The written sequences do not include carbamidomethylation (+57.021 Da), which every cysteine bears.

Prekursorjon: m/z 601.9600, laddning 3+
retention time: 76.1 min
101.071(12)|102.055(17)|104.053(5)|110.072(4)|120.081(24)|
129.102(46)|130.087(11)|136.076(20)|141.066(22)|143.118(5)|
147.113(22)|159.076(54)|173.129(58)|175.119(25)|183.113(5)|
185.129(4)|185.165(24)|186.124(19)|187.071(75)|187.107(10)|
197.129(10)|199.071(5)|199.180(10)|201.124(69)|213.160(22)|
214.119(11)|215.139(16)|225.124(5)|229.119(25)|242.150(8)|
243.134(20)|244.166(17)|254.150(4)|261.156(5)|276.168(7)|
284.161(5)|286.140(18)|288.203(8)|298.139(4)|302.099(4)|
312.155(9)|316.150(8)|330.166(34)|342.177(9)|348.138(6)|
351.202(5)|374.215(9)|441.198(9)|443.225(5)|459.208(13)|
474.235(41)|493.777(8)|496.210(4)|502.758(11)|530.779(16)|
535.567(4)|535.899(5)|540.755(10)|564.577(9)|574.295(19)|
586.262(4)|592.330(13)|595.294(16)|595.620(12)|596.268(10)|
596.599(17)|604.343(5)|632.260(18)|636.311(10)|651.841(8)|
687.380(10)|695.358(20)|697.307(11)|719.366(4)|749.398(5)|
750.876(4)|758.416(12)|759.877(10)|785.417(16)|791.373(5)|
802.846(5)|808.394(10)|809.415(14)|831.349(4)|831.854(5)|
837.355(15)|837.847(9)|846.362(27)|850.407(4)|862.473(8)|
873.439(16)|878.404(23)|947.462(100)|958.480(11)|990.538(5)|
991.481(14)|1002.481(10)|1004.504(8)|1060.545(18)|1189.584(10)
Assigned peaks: [(947.462, "y8"), (187.071, "b2"), (159.076, "a2"), (129.102, "y1-H2O"), (474.235, "y8++"), (330.166, "internal ESI"), (147.113, "y1"), (695.358, "y12++"), (1060.545, "y9"), (286.140, "b3"), (102.055, "immonium E"), (595.294, "y10++"), (530.779, "y9++"), (809.415, "y14++"), (459.208, "internal ESIE"), (130.087, "y1-NH3"), (759.877, "y13++"), (1189.584, "y10"), (312.155, "internal ESI-H2O"), (316.150, "internal VES"), (651.841, "y11++"), (104.053, "immonium M"), (604.343, "y5"), (261.156, "y2"), (750.876, "y13-H2O++"), (586.262, "internal PMDNK"), (719.366, "y6"), (850.407, "y7"), (298.139, "internal VES-H2O")]
Possible sequences:
1. GEVESIELPMDNKTNK 90%
Modifications: none
Formula: C75H126N20O29S
Intensity explained: 40%
Bond coverage: 12 of 15
Protein: Heterogeneous nuclear ribonucleoprotein D0 (HNRNPD, Q14103)
Position in protein: 206-221
Species: Homo sapiens
Observed mass: 1802.858 Da
Order not shown by the fragments: G1-E2, N12-T14

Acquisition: The biological material was derived from Homo sapiens. Conditions of this sample: strain: K562; material: nuclear fraction; extract: total protein; method: nanoLC-MS/MS Q Exactive Plus, data-dependent. Fragmentation = HCD.